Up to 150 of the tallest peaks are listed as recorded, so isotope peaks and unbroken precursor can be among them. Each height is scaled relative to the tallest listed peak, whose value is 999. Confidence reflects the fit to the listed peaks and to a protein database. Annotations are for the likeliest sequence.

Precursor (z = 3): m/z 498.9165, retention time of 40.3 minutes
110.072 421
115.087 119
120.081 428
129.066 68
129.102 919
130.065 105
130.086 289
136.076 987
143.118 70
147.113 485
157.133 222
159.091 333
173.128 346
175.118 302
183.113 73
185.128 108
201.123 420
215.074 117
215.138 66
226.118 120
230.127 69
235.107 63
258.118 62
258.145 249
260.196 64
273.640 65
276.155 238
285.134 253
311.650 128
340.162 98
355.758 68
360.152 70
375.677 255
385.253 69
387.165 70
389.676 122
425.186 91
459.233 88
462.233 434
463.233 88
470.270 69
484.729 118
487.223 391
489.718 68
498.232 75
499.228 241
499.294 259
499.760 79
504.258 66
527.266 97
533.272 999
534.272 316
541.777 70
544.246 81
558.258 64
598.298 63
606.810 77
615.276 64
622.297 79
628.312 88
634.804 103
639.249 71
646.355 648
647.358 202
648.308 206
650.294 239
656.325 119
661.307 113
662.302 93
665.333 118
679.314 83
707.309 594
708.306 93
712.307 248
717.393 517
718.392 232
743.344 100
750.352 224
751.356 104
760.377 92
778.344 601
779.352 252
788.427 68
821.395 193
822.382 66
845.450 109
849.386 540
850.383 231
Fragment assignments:
mz,ion
147.113,y1 +K
276.155,y2 +E
462.233,y3 +W
533.272,y4 +A
646.355,y5 +L
717.393,y6 +A
788.427,y7 +A
845.450,y8 +G
487.223,b5
650.294,b6 +Y
707.309,b7 +G
778.344,b8 +A
389.676,b8^2+
849.386,b9 +A
129.102,y1-H2O
130.086,y1-NH3
258.145,y2-H2O
459.233,a5
622.297,a6
679.314,a7
750.352,a8
129.066,internal GA
157.133,internal AL-CO
185.128,internal AL
387.165,internal AWE
136.076,Imm-Y
159.091,Imm-W
463.233,y3 M+1
534.272,y4 M+1
647.358,y5 M+1
708.306,b7 M+1
718.392,y6 M+1
751.356,a8 M+1
779.352,b8 M+1
850.383,b9 M+1
Candidate: GGRSEYGAALAWEK
Match confidence: confident
Mods: none; Molecular formula: C66H99N19O21; Calculated monoisotopic mass: 1493.7263 Da; Matched intensity: 61%; Cleavages seen: 9 of 13; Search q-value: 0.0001; Source protein: Complement component C6 (C6, P13671); Position in protein: 446-459; Protein's organism: Homo sapiens; Neutral mass: 1493.728 Da; Residues whose order the peaks leave open: G1-E5

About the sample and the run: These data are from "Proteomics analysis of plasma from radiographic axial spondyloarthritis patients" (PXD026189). This sample is of Homo sapiens origin. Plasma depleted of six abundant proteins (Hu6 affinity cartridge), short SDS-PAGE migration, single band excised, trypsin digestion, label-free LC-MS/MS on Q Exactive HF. Conditions of this sample: material: depleted plasma; treatment: adalimumab; clinical group: axial spondyloarthritis, non-responder. The digestion used trypsin. Mass spectrometer: Q Exactive HF.